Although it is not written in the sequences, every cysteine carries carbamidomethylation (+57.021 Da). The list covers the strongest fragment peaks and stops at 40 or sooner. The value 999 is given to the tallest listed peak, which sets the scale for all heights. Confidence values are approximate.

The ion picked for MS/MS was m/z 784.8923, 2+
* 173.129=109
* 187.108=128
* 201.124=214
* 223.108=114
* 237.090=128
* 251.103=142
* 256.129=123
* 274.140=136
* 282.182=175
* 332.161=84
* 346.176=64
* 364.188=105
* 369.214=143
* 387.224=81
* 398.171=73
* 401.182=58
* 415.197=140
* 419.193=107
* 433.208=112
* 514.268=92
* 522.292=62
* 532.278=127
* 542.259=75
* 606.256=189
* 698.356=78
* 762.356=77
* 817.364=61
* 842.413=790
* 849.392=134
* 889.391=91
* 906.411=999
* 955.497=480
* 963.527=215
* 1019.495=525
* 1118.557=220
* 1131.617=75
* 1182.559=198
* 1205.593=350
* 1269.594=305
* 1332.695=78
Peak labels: 237.09 is y2 +M[Oxidation]A, 606.26 is y6, 762.36 is y7 +R, 849.39 is y8 +S, 906.41 is y9 +G, 1019.50 is y10 +I, 1182.56 is y11 +Y, 1269.59 is y12 +S, 201.12 is b2 +LS, 387.22 is b4 +VS, 963.53 is b9, 1131.62 is b11 +PA, 1332.70 is b13 +SN, 542.26 is y6-CH4SO, 698.36 is y7-CH4SO, 842.41 is y9-CH4SO, 889.39 is y9-NH3, 955.50 is y10-CH4SO, 1118.56 is y11-CH4SO, 1205.59 is y12-CH4SO, 282.18 is b3-H2O, 369.21 is b4-H2O, 532.28 is b5-H2O, 173.13 is a2, 187.11 is internal SV, 223.11 is internal SY-CO, 251.10 is internal SY, 256.13 is internal PAS, 274.14 is internal SVS, 346.18 is internal SYI-H2O, 364.19 is internal SYI
Best match: LSVSYIGSRPASNM[Oxidation]A [very strong, 99%]
Modified residues: oxidation on M14
Backbone bonds with an ion: 10 of 14
Stretches of unproven order: L1-S2, P10-A11, S12-N13, M14-A15

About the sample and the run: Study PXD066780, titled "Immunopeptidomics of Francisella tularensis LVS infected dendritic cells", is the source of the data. The workflow contained no protease digestion step. Instrument for these spectra: Q Exactive.